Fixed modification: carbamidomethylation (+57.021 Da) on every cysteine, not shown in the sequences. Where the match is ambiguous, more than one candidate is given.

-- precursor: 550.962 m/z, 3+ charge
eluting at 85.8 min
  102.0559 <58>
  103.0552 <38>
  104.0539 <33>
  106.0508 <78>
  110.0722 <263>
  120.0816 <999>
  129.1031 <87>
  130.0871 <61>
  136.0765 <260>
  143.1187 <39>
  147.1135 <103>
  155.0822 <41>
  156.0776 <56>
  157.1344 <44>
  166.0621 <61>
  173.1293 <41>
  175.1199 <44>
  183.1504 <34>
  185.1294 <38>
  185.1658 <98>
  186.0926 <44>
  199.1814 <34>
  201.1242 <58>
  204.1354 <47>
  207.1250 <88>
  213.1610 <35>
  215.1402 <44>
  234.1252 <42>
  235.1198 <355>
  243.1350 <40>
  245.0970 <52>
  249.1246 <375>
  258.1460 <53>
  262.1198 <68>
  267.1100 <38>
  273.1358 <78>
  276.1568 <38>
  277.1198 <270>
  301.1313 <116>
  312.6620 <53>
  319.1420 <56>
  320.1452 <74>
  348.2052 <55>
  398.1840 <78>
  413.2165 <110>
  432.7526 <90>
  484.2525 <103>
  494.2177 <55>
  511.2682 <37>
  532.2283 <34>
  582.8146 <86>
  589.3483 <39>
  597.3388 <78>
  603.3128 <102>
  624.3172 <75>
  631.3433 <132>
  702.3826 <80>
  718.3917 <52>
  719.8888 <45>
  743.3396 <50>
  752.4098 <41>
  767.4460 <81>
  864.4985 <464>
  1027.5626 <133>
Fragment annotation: E immonium 102.0559; H immonium 110.0722; F immonium 120.0816; y1-H2O 129.1031; y1-NH3 130.0871; Y immonium 136.0765; y1 147.1135; PG internal 155.0822; LA-CO internal 157.1344; LA internal 185.1294; PH-CO internal 207.1250; EL-CO internal 215.1402; PH internal 235.1198; EL internal 243.1350; a2 249.1246; y2-H2O 258.1460; HQ[Deamidated] internal 267.1100; HY-CO internal 273.1358; y2 276.1568; b2 277.1198; HY internal 301.1313; b5++ 312.6620; LPH internal 348.2052; PHY internal 398.1840; y3 413.2165; y8++ 432.7526; y4 484.2525; LPHY internal 511.2682; y10++ 582.8146; PGLLAH internal 589.3483; y5 597.3388; b5 624.3172; y11++ 631.3433; y13++ 752.4098; y7 767.4460; y8 864.4985; y9 1027.5626
Plausible peptides:
- FELPHYPGLLAHQ[Deamidated]K: 99%
Monoisotopic mass: 1649.8566 Da | Matched intensity: 78%

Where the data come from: This sample is of Homo sapiens origin. Sample conditions: material: saliva; clinical group: healthy. Fragment ions were generated by HCD.